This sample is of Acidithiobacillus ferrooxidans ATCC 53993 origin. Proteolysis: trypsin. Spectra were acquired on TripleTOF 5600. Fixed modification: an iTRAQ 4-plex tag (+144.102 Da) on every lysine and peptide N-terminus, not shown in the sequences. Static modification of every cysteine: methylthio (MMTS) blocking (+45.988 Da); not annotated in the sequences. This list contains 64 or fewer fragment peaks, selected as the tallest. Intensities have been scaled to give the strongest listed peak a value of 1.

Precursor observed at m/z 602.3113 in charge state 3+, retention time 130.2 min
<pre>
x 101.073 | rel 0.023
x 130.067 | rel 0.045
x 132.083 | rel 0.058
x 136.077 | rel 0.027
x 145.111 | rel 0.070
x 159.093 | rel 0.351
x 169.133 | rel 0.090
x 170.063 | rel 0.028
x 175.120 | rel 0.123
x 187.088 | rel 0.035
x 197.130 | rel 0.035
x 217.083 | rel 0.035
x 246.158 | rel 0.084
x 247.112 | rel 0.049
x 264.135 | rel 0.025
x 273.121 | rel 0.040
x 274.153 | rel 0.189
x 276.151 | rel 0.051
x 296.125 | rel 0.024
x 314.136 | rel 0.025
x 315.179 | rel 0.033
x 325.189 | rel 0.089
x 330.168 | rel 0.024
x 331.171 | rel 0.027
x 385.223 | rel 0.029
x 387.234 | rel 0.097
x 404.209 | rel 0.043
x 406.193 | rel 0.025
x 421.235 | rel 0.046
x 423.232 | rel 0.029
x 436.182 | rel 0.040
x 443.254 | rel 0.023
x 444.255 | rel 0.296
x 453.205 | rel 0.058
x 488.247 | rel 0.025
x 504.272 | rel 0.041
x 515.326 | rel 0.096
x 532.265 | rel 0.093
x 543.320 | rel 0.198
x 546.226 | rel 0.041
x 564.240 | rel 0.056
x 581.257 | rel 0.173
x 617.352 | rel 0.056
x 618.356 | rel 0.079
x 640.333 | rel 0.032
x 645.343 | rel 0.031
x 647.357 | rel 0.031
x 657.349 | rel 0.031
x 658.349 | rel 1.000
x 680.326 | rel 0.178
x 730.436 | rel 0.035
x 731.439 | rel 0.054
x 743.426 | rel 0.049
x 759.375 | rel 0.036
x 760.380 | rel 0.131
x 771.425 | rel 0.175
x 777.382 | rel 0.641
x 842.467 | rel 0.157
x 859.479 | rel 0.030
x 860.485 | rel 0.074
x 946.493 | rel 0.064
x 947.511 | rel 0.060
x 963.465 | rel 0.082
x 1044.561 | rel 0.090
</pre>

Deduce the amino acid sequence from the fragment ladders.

The precursor ion (m/z 602.3113, charge 3+) has a neutral mass of 1803.912 Da.

Take water plus a proton (19.018) as the start and read the y series from the C-terminus:
y1 175.120: +156.102 = R
y3 453.205: +278.085 = a gap (could be D + Y, or M + M(+15.99), in either order)
y4 581.257: +128.052 = Q
y5 680.326: +99.069 = V
y6 777.382: +97.056 = P
y7 963.465: +186.083 = W
Last y -> MH+ (whole peptide): 841.45 = a gap of unknown composition

b ladder from the N-terminus, baseline proton = 1.007:
b1 274.153: +273.146 = E with the terminal +144.10
b2 387.234: +113.081 = L/I
b3 444.255: +57.021 = G
b4 543.320: +99.065 = V
b5 658.349: +115.029 = D
b6 771.425: +113.076 = L/I
b7 842.467: +71.042 = A

These steps get as far as ELGVDLAWPVQ[278.085]R, leaving the gaps open. I and L are not distinguished.

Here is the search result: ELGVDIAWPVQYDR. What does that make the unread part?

YD accounts for the 278.085 gap (calc. 278.090).
Total: 1803.928 Da calculated, 1803.912 Da from the precursor.

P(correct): 99%
What each peak is: 175.120 y1+, 453.205 y3+, 581.257 y4+, 680.326 y5+, 777.382 y6+, 963.465 y7+, 274.153 b1+, 387.234 b2+, 444.255 b3+, 543.320 b4+, 658.349 b5+, 771.425 b6+, 842.467 b7+, 273.121 y2-NH3+, 436.182 y3-NH3+, 564.240 y4-NH3+, 759.375 y6-H2O+, 640.333 b5-H2O+, 246.158 a1+, 515.326 a4+, 488.247 internal-PVQY, 136.077 Y immonium, 159.093 W immonium